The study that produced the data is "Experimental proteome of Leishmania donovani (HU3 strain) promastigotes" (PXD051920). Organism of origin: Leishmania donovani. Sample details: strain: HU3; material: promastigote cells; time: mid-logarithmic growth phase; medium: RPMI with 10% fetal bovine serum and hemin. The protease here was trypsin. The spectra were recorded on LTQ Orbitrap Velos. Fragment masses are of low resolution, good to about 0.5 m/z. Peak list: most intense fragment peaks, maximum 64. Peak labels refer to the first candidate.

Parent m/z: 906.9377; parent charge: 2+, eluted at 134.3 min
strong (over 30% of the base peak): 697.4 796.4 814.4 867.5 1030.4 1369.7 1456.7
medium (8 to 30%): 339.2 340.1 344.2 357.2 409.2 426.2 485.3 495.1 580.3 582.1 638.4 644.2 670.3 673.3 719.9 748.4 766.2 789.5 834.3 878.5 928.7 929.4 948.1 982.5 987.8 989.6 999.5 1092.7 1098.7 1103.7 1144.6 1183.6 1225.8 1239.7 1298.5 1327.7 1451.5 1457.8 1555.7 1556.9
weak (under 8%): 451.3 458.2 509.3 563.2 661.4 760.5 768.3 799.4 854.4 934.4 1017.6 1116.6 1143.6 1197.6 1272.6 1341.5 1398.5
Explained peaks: 409.2 = y3 +YAR | 697.4 = y5 +C[Carbamidomethyl]Q | 796.4 = y6 +V | 867.5 = y7 +A | 1030.4 = y8 +Y | 1143.6 = y9 +L | 1272.6 = y10 +E | 1369.7 = y11 +P | 1456.7 = y12 +S | 1555.7 = y13 +V | 357.2 = b3 +QEV | 670.3 = b6 +SPE | 1017.6 = b9 +LYA | 1116.6 = b10 +V | 339.2 = b3-H2O | 340.1 = b3-NH3 | 426.2 = b4-H2O | 929.4 = b8-NH3 | 999.5 = b9-H2O | 989.6 = a9 | 1457.8 = y12 M+1
Leading candidate: QEVSPELYAVC[Carbamidomethyl]QYAR
ID confidence: 0.99
Close rivals: none
Modified residues: carbamidomethylation on C11
Calculated monoisotopic mass: 1811.8512 Da
Precursor mass error: +5.3 ppm
Intensity explained: 52%
Cleavages seen: 10 of 14